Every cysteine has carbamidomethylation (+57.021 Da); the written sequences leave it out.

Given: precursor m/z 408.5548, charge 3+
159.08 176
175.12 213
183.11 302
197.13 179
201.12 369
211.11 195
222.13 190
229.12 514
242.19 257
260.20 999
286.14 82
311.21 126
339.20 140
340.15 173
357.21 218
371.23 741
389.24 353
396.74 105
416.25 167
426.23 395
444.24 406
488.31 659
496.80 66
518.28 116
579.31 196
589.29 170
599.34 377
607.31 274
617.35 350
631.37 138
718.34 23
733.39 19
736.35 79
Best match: KLDSYEVELK
Estimated confidence: 99%
Modifications: none
Calculated mass: 1222.6445 Da
Precursor error: -1.6 ppm
Backbone bonds with an ion: 7 of 9
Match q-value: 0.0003
Protein: C3/C5 convertase (si:ch1073-280e3.1, A0A1S3NRD5)
Organism: Salmo salar
Neutral mass: 1222.643 Da
Stretches of unproven order: K1-L2, L9-K10
Explained peaks: 260.20 (y2), 371.23 (y3-H2O), 488.31 (y4), 229.12 (LD internal), 444.24 (b4), 426.23 (b4-H2O), 599.34 (y5-H2O), 201.12 (LD-CO internal), 389.24 (y3), 617.35 (y5), 607.31 (b5), 242.19 (b2), 357.21 (b3), 579.31 (a5), 416.25 (a4), 339.20 (b3-H2O), 736.35 (b6), 718.34 (b6-H2O)

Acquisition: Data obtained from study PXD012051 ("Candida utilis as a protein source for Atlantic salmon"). The biological source of the sample is Salmo salar. Sample details: material: blood plasma. Proteolytic enzyme: trypsin. The instrument used was Q Exactive.